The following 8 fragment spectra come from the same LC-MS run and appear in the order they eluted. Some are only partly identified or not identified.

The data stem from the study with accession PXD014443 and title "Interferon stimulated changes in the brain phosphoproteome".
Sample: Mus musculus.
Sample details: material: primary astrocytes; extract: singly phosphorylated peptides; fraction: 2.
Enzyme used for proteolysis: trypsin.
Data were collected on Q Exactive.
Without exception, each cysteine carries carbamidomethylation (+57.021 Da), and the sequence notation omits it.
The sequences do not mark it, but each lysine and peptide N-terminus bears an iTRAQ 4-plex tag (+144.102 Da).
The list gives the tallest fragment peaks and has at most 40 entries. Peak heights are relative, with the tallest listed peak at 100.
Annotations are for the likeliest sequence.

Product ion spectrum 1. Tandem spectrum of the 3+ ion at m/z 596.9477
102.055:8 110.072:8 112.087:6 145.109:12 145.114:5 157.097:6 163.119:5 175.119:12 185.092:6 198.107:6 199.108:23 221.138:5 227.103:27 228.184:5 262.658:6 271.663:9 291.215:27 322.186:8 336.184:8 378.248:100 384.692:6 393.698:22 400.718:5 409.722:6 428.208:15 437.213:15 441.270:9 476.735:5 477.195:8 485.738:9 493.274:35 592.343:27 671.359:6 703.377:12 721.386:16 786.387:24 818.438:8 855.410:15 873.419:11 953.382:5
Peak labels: 291.215 [y1], 378.248 [y2], 493.274 [y3], 592.343 [y4], 721.386 [y5], 818.438 [y6], 409.722 [y6^2+], 703.377 [y5-18], 400.718 [y6-18^2+], 441.270 [b3-98], 221.138 [b3-98^2+], 271.663 [b4-98^2+], 671.359 [b5-98], 336.184 [b5-98^2+], 786.387 [b6-98], 393.698 [b6-98^2+], 873.419 [b7-98], 953.382 [b7-18], 437.213 [b7-98^2+], 477.195 [b7-18^2+], 485.738 [b8-98^2+], 157.097 [internal-SP-28], 185.092 [internal-SP], 199.108 [internal-PE-28], 227.103 [internal-PE], 102.055 [Imm-E], 112.087 [Imm-R-17], 145.109 [intact tag]
Hits:
#1 RAS[Phospho]TEDSPEVDSK [very likely, 95%]
Chemical formula: C64[13C]6H118N19[15N]2O31P; Source protein: Transient receptor potential cation channel subfamily M member 7 (Trpm7, Q923J1)

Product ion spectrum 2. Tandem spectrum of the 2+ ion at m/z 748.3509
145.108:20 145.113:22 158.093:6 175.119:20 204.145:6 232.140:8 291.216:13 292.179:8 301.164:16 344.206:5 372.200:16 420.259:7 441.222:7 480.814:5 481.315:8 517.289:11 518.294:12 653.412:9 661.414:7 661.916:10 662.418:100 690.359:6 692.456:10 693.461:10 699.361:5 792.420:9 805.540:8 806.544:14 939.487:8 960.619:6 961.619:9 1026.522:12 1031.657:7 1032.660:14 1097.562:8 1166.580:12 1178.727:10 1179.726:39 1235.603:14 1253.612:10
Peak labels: 175.119 [y1], 792.420 [y8], 939.487 [y9], 1026.522 [y10], 1097.562 [y11], 232.140 [b1], 158.093 [y1-17], 1166.580 [y12-98], 301.164 [b2-98], 372.200 [b3-98], 204.145 [a1], 699.361 [precursor-98^2+], 145.108 [intact tag]
Hits:
#1 SS[Phospho]ASFSTTAVSAR [near certain, 98%]
Chemical formula: C56[13C]3H99N17[15N]O25P; Source protein: Syntaxin-binding protein 1 (Stxbp1, O08599)

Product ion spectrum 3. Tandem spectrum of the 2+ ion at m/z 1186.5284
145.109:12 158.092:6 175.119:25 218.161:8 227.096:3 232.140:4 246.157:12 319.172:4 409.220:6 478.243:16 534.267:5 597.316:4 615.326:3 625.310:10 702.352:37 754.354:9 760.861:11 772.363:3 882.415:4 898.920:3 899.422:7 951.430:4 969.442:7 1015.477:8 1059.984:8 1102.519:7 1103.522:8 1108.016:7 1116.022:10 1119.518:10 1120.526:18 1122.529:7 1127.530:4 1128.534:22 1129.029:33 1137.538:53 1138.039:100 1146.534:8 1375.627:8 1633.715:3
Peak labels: 175.119 [y1], 232.140 [y2], 319.172 [y3], 534.267 [y5], 702.352 [y7], 760.861 [y14^2+], 898.920 [y16^2+], 246.157 [b1], 409.220 [b2], 158.092 [y1-17], 1102.519 [y11-17], 1375.627 [y13-17], 478.243 [b3-98], 625.310 [b4-98], 754.354 [b5-98], 882.415 [b6-98], 969.442 [b7-98], 218.161 [a1], 1137.538 [precursor-98^2+], 145.109 [intact tag], 899.422 [y16^2+ 13C], 1103.522 [y11-17 13C], 1138.039 [precursor-98^2+ 13C]
Hits:
#1 TYS[Phospho]FEQSWSSSRPASQSGR [near certain, 99%]
Chemical formula: C95[13C]3H147N29[15N]O37P; Source protein: Partitioning defective 3 homolog (Pard3, Q99NH2)

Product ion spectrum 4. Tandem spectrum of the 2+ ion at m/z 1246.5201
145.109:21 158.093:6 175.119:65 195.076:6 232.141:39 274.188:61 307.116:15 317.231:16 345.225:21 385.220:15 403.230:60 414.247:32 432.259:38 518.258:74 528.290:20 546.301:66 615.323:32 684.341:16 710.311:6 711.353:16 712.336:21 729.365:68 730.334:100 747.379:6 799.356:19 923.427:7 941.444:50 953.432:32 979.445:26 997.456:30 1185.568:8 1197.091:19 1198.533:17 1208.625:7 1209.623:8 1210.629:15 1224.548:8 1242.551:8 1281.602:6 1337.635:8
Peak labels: 175.119 [y1], 274.188 [y2], 403.230 [y3], 518.258 [y4], 730.334 [y6], 232.141 [b1], 345.225 [b2], 432.259 [b3], 546.301 [b4], 158.093 [y1-17], 385.220 [y3-18], 799.356 [y7-98], 997.456 [y9-98], 1242.551 [y12-98], 414.247 [b3-18], 528.290 [b4-18], 615.323 [b5-98], 729.365 [b6-98], 941.444 [b8-98], 317.231 [a2], 145.109 [intact tag]
Hits:
#1 SLSNS[Phospho]NPDISGTPTS[Phospho]PDDEVR [very likely, 85%]
#2 SLSNSNPDIS[Phospho]GTPTS[Phospho]PDDEVR [long shot, 5%]
Too few site-determining ions to place the modification firmly.
Chemical formula: C92[13C]3H156N27[15N]O46P2; Source protein: Dedicator of cytokinesis protein 7 (Dock7, Q8R1A4)

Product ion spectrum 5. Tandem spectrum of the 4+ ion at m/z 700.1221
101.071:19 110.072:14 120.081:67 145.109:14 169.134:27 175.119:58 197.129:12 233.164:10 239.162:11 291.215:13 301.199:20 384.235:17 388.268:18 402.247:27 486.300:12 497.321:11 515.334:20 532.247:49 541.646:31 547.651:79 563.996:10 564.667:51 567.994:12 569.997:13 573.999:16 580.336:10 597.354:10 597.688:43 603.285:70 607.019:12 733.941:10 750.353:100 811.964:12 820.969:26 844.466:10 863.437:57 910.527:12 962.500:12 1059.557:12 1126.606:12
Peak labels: 175.119 [y1], 532.247 [y5], 603.285 [y6], 750.353 [y7], 863.437 [y8], 962.500 [y9], 1059.557 [y10], 301.199 [b2], 402.247 [b3], 515.334 [b4], 384.235 [b3-18], 497.321 [b4-18], 733.941 [b11-98^2+], 820.969 [b13-98^2+], 169.134 [internal-PV-28], 197.129 [internal-PV], 101.071 [Imm-Q], 120.081 [Imm-F], 145.109 [intact tag]
Hits:
#1 GVTIPYRPKPS[Phospho]SSPVIFAGGQDR [toss-up, 55%]
#2 GVTIPYRPKPSSS[Phospho]PVIFAGGQDR [long shot, 35%]
#3 GVTIPYRPKPSS[Phospho]SPVIFAGGQDR [long shot, 10%]
Too few site-determining ions to place the modification firmly.
Source protein: Poly(rC)-binding protein 2 (Pcbp2, Q61990)

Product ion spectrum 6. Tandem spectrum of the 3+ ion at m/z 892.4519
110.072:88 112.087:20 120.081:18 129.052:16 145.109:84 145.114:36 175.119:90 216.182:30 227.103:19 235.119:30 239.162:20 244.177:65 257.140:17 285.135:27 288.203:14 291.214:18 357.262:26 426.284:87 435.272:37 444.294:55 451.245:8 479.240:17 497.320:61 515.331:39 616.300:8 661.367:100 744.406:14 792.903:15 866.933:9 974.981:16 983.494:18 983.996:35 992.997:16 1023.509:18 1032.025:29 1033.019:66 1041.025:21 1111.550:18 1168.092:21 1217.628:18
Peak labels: 175.119 [y1], 288.203 [y2], 435.272 [y3], 661.367 [y5], 244.177 [b1], 357.262 [b2], 444.294 [b3], 515.331 [b4], 744.406 [y6-98], 792.903 [y13-98^2+], 983.494 [y16-98^2+], 1032.025 [y17-98^2+], 426.284 [b3-18], 497.320 [b4-18], 216.182 [a1], 227.103 [internal-PE], 235.119 [internal-PH], 257.140 [internal-HF-28], 285.135 [internal-HF], 479.240 [internal-PPHF], 616.300 [internal-PPHFH], 110.072 [Imm-H], 112.087 [Imm-R-17], 120.081 [Imm-F], 145.109 [intact tag], 983.996 [y16-98^2+ 13C]
Hits:
#1 VLSAPPHFHFGQTNRT[Phospho]PEFLR [very likely, 95%]
Chemical formula: C117[13C]3H180N34[15N]O33P; Source protein: Elongation factor 1-gamma (Eef1g, Q9D8N0)

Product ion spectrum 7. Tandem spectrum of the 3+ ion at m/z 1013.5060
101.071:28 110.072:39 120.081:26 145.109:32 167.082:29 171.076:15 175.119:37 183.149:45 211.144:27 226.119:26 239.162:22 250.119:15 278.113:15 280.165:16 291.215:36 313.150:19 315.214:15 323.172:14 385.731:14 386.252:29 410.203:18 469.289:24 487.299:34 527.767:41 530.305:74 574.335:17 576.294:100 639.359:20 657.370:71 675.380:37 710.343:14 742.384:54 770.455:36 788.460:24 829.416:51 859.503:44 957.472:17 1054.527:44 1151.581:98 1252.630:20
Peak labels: 175.119 [y1], 530.305 [y4], 323.172 [y5^2+], 742.384 [y6], 829.416 [y7], 957.472 [y8], 1054.527 [y9], 527.767 [y9^2+], 1151.581 [y10], 576.294 [y10^2+], 1252.630 [y11], 315.214 [b2], 386.252 [b3], 487.299 [b4], 574.335 [b5], 675.380 [b6], 788.460 [b7], 859.503 [b8], 469.289 [b4-18], 657.370 [b6-18], 770.455 [b7-18], 183.149 [internal-PL-28], 211.144 [internal-PL], 226.119 [internal-PQ], 313.150 [internal-QSP], 410.203 [internal-PPQS], 101.071 [Imm-Q], 120.081 [Imm-F], 145.109 [intact tag]
Hits:
#1 VAATSTLAS[Phospho]TSQSPLFTPPQSPDQINR [long shot, 35%]
#2 VAATSTLASTSQS[Phospho]PLFTPPQSPDQINR [long shot, 25%]
#3 VAATSTLAST[Phospho]SQSPLFTPPQSPDQINR [long shot, 20%]
#4 VAATSTLASTS[Phospho]QSPLFTPPQSPDQINR [long shot, 15%]
Too few site-determining ions to place the modification firmly.
Source protein: Rho GTPase-activating protein 21 (Arhgap21, Q6DFV3)

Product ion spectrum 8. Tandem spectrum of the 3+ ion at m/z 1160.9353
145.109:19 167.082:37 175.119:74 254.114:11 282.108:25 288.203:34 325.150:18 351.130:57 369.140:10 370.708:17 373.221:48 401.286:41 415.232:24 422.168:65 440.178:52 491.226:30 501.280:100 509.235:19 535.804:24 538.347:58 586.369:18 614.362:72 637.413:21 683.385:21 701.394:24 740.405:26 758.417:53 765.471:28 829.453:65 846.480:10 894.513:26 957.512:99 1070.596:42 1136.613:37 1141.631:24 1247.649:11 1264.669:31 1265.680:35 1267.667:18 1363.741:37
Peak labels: 175.119 [y1], 288.203 [y2], 401.286 [y3], 538.347 [y4], 637.413 [y5], 765.471 [y6], 894.513 [y7], 1136.613 [y9], 1264.669 [y10], 1363.741 [y11], 373.221 [b2], 501.280 [b3], 614.362 [b4], 701.394 [b5], 758.417 [b6], 829.453 [b7], 957.512 [b8], 1070.596 [b9], 1141.631 [b10], 1247.649 [y10-17], 683.385 [b5-18], 740.405 [b6-18], 1267.667 [b12-18], 586.369 [a4], 145.109 [intact tag], 1265.680 [y10 13C]
Hits:
#1 LDQLSGAQLAGSLPS[Phospho]PSSAIVQNQEQVHLLR [toss-up, 45%]
#2 LDQLSGAQLAGS[Phospho]LPSPSSAIVQNQEQVHLLR [long shot, 20%]
#3 LDQLSGAQLAGSLPSPSS[Phospho]AIVQNQEQVHLLR [long shot, 15%]
#4 LDQLSGAQLAGSLPSPS[Phospho]SAIVQNQEQVHLLR [long shot, 15%]
Too few site-determining ions to place the modification firmly.
Source protein: Zinc fingers and homeoboxes protein 2 (Zhx2, Q8C0C0)